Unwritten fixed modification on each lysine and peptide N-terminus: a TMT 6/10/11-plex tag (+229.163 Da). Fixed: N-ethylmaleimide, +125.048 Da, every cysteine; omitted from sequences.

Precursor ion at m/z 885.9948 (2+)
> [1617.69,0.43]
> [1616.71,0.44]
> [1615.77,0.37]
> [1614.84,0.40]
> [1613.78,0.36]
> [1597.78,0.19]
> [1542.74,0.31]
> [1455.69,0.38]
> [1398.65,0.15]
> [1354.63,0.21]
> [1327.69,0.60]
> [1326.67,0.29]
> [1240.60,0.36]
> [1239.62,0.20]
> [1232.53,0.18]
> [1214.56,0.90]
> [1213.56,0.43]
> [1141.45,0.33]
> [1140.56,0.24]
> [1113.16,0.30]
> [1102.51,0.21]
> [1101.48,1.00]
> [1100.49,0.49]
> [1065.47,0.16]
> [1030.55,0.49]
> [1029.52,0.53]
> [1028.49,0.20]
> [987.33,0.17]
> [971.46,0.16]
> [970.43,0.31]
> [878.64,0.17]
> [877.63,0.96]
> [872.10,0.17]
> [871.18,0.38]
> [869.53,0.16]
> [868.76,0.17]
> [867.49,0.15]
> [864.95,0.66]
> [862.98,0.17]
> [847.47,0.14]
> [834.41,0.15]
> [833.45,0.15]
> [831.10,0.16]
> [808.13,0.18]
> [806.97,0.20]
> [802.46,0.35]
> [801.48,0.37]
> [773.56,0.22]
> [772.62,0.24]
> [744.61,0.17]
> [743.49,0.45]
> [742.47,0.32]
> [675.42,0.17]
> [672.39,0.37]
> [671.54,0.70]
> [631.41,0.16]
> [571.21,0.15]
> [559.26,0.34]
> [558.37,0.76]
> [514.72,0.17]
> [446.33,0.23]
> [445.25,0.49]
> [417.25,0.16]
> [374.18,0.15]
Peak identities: y6 at 631.41 | y8 at 801.48 | y9 at 1029.52 | y10 at 1100.49 | y11 at 1213.56 | y12 at 1326.67 | b2 at 374.18 | b3 at 445.25 | b4 at 558.37 | b5 at 671.54 | b6 at 742.47 | b7 at 970.43 | b9 at 1140.56 | b10 at 1239.62 | a3 at 417.25 | b4 iso1 at 559.26 | b5 iso1 at 672.39 | b7 iso1 at 971.46
Ranking:
* SGALLACGIVNSGVR, probability 99%
Chemical formula: C73[13C]4H132N21[15N]O23S
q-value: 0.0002
Organism: Mus musculus
Precursor neutral mass: 1769.975 Da
Residues whose order the peaks leave open: S1-G2, G8-I9, N11-R15

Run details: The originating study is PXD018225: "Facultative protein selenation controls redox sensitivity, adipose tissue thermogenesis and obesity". Sample: Mus musculus. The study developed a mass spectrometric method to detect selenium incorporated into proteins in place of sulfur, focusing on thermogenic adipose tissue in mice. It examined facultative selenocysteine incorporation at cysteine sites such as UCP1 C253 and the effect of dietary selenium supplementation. Cleavage enzyme: trypsin. The instrument was LTQ Orbitrap Velos, and the fragmentation method was CID. Fragment m/z values are accurate only to about 0.5.